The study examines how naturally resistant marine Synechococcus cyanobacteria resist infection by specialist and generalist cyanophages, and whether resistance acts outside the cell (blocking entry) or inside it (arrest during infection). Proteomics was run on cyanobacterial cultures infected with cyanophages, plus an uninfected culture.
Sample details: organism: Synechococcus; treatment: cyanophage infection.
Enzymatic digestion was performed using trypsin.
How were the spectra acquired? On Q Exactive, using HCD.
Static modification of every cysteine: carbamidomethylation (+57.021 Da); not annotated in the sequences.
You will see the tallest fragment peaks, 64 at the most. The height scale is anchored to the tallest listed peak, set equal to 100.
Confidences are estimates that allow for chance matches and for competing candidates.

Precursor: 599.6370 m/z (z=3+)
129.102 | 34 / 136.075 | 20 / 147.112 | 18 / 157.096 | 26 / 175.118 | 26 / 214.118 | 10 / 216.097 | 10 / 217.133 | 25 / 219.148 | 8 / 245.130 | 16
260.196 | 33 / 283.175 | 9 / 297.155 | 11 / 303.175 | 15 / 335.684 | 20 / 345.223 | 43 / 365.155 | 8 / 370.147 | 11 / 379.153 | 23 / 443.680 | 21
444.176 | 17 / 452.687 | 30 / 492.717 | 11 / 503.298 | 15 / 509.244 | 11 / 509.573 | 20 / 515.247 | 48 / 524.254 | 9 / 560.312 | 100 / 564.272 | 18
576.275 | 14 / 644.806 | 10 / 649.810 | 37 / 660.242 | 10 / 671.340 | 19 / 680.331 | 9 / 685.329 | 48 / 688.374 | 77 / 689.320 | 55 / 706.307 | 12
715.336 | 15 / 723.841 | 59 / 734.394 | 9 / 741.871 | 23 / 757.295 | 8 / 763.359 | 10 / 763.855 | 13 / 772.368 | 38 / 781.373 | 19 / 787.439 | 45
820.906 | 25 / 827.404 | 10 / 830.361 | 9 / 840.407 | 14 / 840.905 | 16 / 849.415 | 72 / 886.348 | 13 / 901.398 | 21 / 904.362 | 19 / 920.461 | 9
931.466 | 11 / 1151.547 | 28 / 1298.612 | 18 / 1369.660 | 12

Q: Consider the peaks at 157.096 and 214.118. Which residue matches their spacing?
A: gap=57.022; residue=glycine (G); residue mass=57.021

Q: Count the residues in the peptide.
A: The peptide is 17 residues long.

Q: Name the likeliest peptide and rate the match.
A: VGGTIAFGYNKPGCDLK - 99%

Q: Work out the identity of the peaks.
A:
  129.102 a2
  136.075 Y immonium
  147.112 y1
  157.096 b2
  214.118 b3
  216.097 internal GGT
  260.196 y2
  283.175 internal KPG
  297.155 b4-H2O
  576.275 y10^2
  649.810 y11^2
  685.329 y12^2
  689.320 y6
  741.871 y13^2
  820.906 y15^2
  840.407 y16-H2O^2
  840.905 y16-NH3^2
  849.415 y16^2
  931.466 y8
  1151.547 y10
  1298.612 y11
  1369.660 y12

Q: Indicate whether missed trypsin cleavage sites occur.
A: No, none.

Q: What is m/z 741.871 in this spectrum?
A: Peak at m/z 741.871, assigned y13^2: the last 13 residues (IAFGYNKPGCDLK), charge 2+.